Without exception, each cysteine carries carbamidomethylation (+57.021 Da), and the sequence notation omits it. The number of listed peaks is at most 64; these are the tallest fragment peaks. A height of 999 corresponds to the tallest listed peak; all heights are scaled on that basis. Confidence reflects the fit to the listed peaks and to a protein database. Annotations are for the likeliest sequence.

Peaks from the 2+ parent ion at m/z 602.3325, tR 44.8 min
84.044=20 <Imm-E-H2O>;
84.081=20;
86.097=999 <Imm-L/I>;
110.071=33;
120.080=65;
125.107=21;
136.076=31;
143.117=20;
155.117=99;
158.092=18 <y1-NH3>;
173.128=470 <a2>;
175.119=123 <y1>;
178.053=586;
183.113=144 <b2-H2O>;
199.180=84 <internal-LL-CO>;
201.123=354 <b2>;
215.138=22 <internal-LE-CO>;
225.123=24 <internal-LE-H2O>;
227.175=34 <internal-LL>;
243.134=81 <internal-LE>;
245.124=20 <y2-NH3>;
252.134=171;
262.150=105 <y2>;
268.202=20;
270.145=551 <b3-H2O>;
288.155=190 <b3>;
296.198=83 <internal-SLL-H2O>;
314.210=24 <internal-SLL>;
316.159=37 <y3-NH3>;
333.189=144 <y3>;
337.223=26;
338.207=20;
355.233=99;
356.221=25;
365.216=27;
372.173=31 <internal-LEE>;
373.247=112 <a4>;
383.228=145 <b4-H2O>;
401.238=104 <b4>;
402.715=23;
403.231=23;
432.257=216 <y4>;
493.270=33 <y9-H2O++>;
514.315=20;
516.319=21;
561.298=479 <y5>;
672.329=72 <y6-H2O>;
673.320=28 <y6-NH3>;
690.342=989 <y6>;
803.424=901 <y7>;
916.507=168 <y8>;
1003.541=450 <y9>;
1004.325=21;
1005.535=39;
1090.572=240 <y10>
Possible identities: {"LSSLLEEVASR": "high, 99%"}
Calculated mass: 1202.6507 Da | Share of listed intensity explained: 84% | Backbone bonds with an ion: 10 of 10 | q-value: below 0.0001 | Protein match: DUF3090 domain-containing protein (RAM_23740, A0A9R0UA11) | Taxon: Amycolatopsis mediterranei | Measured neutral mass: 1202.650 Da

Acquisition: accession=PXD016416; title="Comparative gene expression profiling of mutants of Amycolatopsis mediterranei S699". Derived from Amycolatopsis mediterranei S699. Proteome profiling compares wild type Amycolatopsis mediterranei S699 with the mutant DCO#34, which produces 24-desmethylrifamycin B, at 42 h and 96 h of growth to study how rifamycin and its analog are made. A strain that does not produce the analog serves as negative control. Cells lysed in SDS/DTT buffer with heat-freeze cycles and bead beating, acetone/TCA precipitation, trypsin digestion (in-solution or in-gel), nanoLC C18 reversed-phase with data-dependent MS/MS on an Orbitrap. Sample conditions: material: cells. Digestion was done with trypsin. Measurements were performed with Q Exactive as the instrument.